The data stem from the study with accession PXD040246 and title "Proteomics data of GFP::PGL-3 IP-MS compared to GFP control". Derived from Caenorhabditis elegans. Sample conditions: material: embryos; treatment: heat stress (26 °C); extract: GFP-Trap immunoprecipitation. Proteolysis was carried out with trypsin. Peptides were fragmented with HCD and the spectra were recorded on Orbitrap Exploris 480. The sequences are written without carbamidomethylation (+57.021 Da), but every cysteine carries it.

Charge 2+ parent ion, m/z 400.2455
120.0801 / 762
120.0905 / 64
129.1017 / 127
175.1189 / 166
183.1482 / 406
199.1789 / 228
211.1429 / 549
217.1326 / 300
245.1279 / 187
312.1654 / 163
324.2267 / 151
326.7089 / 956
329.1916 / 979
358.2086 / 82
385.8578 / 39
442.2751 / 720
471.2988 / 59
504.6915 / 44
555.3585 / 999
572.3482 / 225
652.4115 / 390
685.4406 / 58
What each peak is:
175.1189 y(1)
329.1916 y(3)
442.2751 y(4)
555.3585 y(5)
652.4115 y(6)
326.7089 y(6)++
245.1279 b(2)
358.2086 b(3)
471.2988 b(4)
312.1654 y(3)-NH3
217.1326 a(2)
183.1482 int(PL-CO)
211.1429 int(PL)
324.2267 int(PLI)
120.0801 immonium F
Shortlist:
1. FPLIPGR [99%]
Error: +1.5 ppm
Bonds covered: 5 of 6
Protein match: Reticulon-4-interacting protein 1, mitochondrial (rad-8, Q4W4Z2)
Neutral mass: 798.476 Da
Order taken from the database: P5-G6